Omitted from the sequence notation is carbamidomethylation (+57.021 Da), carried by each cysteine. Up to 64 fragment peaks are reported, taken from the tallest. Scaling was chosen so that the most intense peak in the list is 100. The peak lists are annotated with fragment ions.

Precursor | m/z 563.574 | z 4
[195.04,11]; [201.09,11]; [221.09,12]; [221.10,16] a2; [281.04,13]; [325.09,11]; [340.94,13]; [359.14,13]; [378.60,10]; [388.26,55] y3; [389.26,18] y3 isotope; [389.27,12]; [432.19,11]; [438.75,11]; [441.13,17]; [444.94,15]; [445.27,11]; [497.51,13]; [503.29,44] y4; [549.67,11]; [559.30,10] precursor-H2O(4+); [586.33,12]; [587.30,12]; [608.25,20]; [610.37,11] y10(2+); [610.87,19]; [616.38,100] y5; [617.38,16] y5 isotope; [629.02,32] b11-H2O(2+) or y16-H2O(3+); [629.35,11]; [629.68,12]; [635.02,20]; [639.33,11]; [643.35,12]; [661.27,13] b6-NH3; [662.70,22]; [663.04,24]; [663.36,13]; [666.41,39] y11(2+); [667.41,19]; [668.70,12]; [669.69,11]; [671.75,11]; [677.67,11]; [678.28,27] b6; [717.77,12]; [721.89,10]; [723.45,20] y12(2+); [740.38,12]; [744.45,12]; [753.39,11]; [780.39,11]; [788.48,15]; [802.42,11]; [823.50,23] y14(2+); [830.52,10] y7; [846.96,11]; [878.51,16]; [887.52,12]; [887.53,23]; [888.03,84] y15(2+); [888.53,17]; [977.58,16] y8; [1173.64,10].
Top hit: TFTQEAELLLKFTIIDLKK
Chance of being right: 99%
Molecular formula: C106H175N23O30; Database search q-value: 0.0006; Precursor neutral mass: 2250.267 Da; Order taken from the database: T1-Q4, L10-K11, T13-I14, L17-K19

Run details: The sample originates from Euglena gracilis. Sample conditions: strain: NIES-48; material: cells; treatment: aerobic; medium: nitrogen-free modified Cramer-Myers medium pH 3.5; extract: K-epsilon-GG ubiquitin remnant peptide enrichment; method: timsTOF HT, 60 min gradient, DDA. The peptides come from proteins digested with trypsin. Fragment tolerance: 0.5 m/z.